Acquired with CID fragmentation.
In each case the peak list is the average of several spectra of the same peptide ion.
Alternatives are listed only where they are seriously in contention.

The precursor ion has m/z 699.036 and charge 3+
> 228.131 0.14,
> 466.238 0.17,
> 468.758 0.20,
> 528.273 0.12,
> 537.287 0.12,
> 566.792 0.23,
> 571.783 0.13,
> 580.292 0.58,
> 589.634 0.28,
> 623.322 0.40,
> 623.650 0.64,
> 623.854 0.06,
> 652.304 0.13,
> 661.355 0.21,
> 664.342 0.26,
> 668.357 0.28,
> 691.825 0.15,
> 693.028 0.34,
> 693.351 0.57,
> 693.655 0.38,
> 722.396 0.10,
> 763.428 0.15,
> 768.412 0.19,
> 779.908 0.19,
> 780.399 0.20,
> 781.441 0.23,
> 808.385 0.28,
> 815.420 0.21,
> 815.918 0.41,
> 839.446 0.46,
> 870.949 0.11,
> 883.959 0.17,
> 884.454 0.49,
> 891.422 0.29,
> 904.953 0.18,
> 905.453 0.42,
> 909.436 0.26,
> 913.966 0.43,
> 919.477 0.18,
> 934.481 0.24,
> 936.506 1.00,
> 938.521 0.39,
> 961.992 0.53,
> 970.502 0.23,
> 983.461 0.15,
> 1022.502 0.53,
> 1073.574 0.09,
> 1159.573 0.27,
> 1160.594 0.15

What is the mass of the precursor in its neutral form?
In daltons, 2094.086, from (m/z − 1.00728) × 3.

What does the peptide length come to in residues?
Number of residues: 20.

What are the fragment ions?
[(768.412, "y7"), (839.446, "y8 +A"), (936.506, "y9 +P"), (468.758, "y9(2+)"), (1073.574, "y10 +H"), (722.396, "y14(2+)"), (779.908, "y15(2+) +N[Deamidated]"), (815.420, "y16(2+) +A"), (883.959, "y17(2+) +H"), (589.634, "y17(3+)"), (934.481, "y18(2+) +T"), (623.322, "y18(3+)"), (228.131, "b2 +NI"), (466.238, "b4 +TH"), (537.287, "b5 +A"), (652.304, "b6 +N[Deamidated]"), (808.385, "b8 +GV"), (909.436, "b9 +T"), (1022.502, "b10 +I"), (1159.573, "b11 +H"), (580.292, "b11(2+)"), (664.342, "b13(2+) +PA"), (913.966, "b18(2+)"), (970.502, "b19(2+) +L"), (528.273, "y10-H2O(2+)"), (891.422, "b9-H2O"), (571.783, "b11-NH3(2+)"), (904.953, "b18-H2O(2+)"), (905.453, "b18-NH3(2+)"), (961.992, "b19-NH3(2+)"), (780.399, "a8"), (693.028, "parent-H2O(3+)"), (693.351, "parent-NH3(3+)"), (623.650, "y18(3+)+i"), (1160.594, "b11+i")]

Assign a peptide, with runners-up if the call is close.
NITHAN[Deamidated]GVTIHPAGLELSLH
How sure: 0.99
Runners-up: none